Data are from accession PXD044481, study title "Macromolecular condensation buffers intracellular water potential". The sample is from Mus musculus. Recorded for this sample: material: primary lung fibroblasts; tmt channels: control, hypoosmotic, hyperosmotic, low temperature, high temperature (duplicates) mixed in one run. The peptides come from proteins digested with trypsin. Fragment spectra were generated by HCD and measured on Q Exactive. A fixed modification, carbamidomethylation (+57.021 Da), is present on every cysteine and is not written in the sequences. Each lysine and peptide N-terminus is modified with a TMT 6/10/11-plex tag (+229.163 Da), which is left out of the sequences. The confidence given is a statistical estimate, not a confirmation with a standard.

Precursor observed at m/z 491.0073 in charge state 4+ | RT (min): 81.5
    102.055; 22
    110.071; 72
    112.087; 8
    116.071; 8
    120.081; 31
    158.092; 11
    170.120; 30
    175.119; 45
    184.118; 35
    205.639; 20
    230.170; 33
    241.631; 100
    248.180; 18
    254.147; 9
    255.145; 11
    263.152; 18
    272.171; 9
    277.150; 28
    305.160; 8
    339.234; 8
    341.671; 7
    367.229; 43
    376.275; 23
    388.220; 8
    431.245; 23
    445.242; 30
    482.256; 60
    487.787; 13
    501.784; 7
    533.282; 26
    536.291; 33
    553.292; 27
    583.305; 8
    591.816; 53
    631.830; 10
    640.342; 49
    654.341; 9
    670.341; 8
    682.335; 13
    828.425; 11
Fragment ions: 175.119 y1+ | 828.425 y6+ | 591.816 y9++ | 640.342 y10++ | 367.229 b1+ | 184.118 b1++ | 482.256 b2+ | 241.631 b2++ | 553.292 b3+ | 277.150 b3++ | 682.335 b4+ | 341.671 b4++ | 158.092 y1-NH3+ | 305.160 y2-NH3+ | 583.305 y9-NH3++ | 631.830 y10-NH3++ | 339.234 a1+ | 654.341 prec+++ | 102.055 E immonium | 110.071 H immonium | 112.087 R-NH3 immonium | 120.081 F immonium | 230.170 whole tag
Proposed sequence: HDAEPPTRYETLFR (firm)
Mods: only the fixed ones | Share of listed intensity explained: 70% | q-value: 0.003 | Source protein: Mitochondrial adenyl nucleotide antiporter SLC25A24 (Slc25a24, Q8BMD8) | Position in protein: 16-29 | Cleavage: one end was not made by the enzyme | Residues the ladder does not order: P6-R8, Y9-F13